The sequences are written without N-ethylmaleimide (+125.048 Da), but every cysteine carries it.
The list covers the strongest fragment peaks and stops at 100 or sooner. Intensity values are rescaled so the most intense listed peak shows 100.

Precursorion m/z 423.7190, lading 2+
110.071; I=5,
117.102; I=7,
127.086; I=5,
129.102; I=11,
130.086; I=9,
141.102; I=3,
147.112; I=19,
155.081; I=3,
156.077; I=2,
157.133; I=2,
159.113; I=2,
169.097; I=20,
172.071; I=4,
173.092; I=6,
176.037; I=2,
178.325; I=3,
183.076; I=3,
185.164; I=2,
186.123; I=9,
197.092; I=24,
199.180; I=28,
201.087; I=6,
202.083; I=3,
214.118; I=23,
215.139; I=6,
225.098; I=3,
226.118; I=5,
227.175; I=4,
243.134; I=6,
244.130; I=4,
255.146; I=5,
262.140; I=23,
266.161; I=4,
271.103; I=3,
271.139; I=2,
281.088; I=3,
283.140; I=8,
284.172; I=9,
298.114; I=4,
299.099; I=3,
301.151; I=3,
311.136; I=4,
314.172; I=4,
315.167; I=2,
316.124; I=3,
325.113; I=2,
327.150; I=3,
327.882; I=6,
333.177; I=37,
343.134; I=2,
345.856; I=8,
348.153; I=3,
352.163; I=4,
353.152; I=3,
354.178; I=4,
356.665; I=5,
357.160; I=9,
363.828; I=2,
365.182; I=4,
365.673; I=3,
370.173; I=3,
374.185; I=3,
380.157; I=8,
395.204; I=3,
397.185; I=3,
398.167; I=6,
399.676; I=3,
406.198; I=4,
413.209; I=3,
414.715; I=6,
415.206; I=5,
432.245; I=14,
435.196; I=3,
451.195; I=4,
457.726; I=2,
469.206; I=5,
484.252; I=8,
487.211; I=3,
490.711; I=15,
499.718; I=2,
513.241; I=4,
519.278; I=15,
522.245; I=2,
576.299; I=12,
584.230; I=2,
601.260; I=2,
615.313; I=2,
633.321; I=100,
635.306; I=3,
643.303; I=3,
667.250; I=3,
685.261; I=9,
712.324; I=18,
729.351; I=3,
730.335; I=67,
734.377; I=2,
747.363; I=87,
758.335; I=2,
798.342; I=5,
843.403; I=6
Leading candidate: VNGGSVADK (secure, 99%)
Calculated monoisotopic mass: 845.4243 Da
Precursor mass error: -1.0 ppm
Matched intensity: 60%
Backbone bonds with an ion: 8 of 8
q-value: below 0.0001
Cleavage: one end was not made by the enzyme
Fragment assignments: 147.112: y1 +K, 262.140: y2 +D, 333.177: y3 +A, 432.245: y4 +V, 519.278: y5 +S, 576.299: y6 +G, 633.321: y7 +G, 747.363: y8 +N, 374.185: y8++, 214.118: b2 +VN, 271.139: b3 +G, 129.102: y1-H2O, 130.086: y1-NH3, 244.130: y2-H2O, 315.167: y3-H2O, 615.313: y7-H2O, 729.351: y8-H2O, 730.335: y8-NH3, 365.182: y8-H2O++, 365.673: y8-NH3++, 197.092: b2-NH3, 311.136: b4-NH3, 397.185: b5-H2O, 398.167: b5-NH3, 186.123: a2, 414.715: parent-H2O++, 415.206: parent-NH3++, 172.071: int NG, 202.083: int GGS, 301.151: int GGSV, 316.124: int NGGS

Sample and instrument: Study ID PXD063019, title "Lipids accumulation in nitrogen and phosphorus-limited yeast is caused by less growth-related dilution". Species listed for the study: Yarrowia lipolytica and Rhodotorula toruloides. The protein sample was treated with trypsin for digestion. Tandem mass spectra were obtained by HCD.